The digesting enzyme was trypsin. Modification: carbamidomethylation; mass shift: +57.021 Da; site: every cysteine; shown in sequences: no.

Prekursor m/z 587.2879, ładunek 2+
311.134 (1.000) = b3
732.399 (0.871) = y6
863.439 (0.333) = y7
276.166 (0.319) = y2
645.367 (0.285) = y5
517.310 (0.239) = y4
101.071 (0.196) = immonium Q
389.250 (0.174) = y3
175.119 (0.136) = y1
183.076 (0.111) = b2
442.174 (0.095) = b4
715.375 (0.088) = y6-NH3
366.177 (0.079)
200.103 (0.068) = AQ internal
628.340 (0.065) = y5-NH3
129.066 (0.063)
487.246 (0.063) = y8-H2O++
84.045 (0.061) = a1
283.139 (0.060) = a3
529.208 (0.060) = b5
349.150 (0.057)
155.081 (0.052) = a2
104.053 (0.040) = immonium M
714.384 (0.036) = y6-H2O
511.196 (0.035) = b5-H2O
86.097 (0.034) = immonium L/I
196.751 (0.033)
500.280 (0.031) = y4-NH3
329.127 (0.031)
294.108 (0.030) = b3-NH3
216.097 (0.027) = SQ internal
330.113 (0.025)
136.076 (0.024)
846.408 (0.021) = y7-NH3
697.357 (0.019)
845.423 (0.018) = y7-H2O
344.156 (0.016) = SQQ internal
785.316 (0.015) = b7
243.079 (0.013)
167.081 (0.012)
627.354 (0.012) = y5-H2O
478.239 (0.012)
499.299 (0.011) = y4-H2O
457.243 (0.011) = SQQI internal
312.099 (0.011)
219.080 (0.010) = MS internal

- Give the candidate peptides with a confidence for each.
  {"[-17.0265]-QAQMSQQITR": "99%"}

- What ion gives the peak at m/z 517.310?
  You are looking at y4 at m/z 517.310, which corresponds to the last 4 residues (QITR), charge 1+.

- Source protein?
  Vacuolar ATP synthase subunit E (SMACR_05215, A0A8S8ZQT9), residues 67 to 76.

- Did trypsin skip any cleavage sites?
  The peptide contains none.